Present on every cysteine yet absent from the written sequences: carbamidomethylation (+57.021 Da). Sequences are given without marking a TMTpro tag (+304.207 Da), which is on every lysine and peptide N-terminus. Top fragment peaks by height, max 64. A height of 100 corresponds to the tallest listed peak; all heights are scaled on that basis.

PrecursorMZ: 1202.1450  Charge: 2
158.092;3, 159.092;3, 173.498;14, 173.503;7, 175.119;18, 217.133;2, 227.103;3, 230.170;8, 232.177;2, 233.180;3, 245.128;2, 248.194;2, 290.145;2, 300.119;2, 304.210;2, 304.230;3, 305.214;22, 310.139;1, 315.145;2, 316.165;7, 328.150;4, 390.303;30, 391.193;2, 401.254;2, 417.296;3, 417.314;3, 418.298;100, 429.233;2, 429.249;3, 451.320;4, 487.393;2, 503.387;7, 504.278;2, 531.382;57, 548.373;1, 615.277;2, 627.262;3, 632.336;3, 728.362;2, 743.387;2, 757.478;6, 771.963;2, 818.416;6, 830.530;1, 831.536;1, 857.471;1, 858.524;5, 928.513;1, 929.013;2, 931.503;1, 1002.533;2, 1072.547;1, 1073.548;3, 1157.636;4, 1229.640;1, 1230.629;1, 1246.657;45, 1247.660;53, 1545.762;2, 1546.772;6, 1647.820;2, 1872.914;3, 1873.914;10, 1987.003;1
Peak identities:
175.119 → y1 +R
290.145 → y2 +D
391.193 → y3 +T
504.278 → y4 +I
632.336 → y5 +Q
818.416 → y6 +W
931.503 → y7 +I
1002.533 → y8 +A
1246.657 → y10 +PF
1545.762 → y13 +PSD
1872.914 → y16 +PET
418.298 → b1 +L
531.382 → b2 +L
757.478 → b4 +PE
858.524 → b5 +T
1157.636 → b8 +PSD
158.092 → y1-NH3
1229.640 → y10-NH3
390.303 → a1
503.387 → a2
830.530 → a5
217.133 → int. PF-CO
227.103 → int. PE
245.128 → int. PF
300.119 → int. PSD
310.139 → int. PET-H2O
315.145 → int. WQ
316.165 → int. PFA
328.150 → int. PET
429.249 → int. PFAI
615.277 → int. PSDPFA
627.262 → int. PETPSD
743.387 → int. PFAIWQ
159.092 → imm(W)
305.214 → intact tag
831.536 → a5 iso1
1247.660 → y10 iso1
Top candidate: LLPETPSDPFAIWQITDR (0.99)
Modified residues: only the fixed ones
Mass error: -2.2 ppm
Explained intensity: 82%
Cleavages seen: 13 of 17
Source protein: Collagen type XII alpha 1 chain (Col12a1, A0A0G2KAJ7)
Taxon: Rattus norvegicus
Residues whose order the peaks leave open: P3-E4, P6-D8, P9-F10

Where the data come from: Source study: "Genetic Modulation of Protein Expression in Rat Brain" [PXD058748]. The sample was taken from Rattus norvegicus. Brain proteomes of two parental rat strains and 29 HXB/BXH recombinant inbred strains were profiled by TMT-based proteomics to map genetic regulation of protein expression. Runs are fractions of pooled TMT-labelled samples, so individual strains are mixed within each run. Conditions of this sample: material: whole brain. Proteolysis: trypsin. Data were collected with HCD fragmentation on Orbitrap Fusion.